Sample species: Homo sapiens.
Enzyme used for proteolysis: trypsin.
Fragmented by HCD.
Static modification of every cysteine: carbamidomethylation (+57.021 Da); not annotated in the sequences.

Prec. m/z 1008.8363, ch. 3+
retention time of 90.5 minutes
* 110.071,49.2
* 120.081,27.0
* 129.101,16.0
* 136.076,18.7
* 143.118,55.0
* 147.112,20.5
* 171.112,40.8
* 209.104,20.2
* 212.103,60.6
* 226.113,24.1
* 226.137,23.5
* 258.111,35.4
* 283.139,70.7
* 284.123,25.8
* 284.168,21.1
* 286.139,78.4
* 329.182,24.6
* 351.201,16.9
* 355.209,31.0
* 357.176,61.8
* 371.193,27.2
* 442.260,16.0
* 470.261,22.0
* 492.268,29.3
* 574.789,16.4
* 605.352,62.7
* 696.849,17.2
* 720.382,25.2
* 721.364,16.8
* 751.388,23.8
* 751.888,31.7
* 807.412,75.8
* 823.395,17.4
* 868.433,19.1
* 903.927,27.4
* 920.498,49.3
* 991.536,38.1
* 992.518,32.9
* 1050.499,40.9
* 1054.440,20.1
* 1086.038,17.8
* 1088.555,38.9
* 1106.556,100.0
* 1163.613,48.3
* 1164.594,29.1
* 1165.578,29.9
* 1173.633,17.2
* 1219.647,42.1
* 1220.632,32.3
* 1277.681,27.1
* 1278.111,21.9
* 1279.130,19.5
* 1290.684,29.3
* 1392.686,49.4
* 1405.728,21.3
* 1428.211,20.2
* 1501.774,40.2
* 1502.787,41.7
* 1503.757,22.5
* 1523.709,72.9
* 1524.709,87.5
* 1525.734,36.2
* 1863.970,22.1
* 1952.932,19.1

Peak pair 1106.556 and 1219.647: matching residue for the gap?
The residue mass of leucine or isoleucine (L/I) is 113.084, which matches the gap of 113.091.

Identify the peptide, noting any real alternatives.
VADALTNAVAHVDDMPNALS(+27.99)ALSDLHAHK
Match probability: 0.90
Could also be: -

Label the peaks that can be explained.
147.112 (y_1+) | 284.168 (y_2+) | 355.209 (y_3+) | 492.268 (y_4+) | 605.352 (y_5+) | 720.382 (y_6+) | 807.412 (y_7+) | 920.498 (y_8+) | 991.536 (y_9+) | 1106.556 (y_10+) | 1219.647 (y_11+) | 1290.684 (y_12+) | 1501.774 (y_14+) | 751.388 (y_14++) | 1278.111 (y_24++) | 171.112 (b_2+) | 286.139 (b_3+) | 357.176 (b_4+) | 470.261 (b_5+) | 1392.686 (b_14+) | 696.849 (b_14++) | 1523.709 (b_15+) | 129.101 (y_1-H2O+) | 1088.555 (y_10-H2O+) | 143.118 (a_2+) | 329.182 (a_4+) | 209.104 (internal AH) | 212.103 (internal PN) | 283.139 (internal PNA) | 371.193 (internal ADAL) | 110.071 (Imm-H) | 751.888 (y_14++ isotope) | 1502.787 (y_14+ isotope) | 1524.709 (b_15+ isotope)

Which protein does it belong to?
Hemoglobin subunit alpha (HBA1, P69905), residues 63 to 91.

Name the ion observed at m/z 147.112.
The ion y_1+ accounts for m/z 147.112: the last residue (K), charge 1+.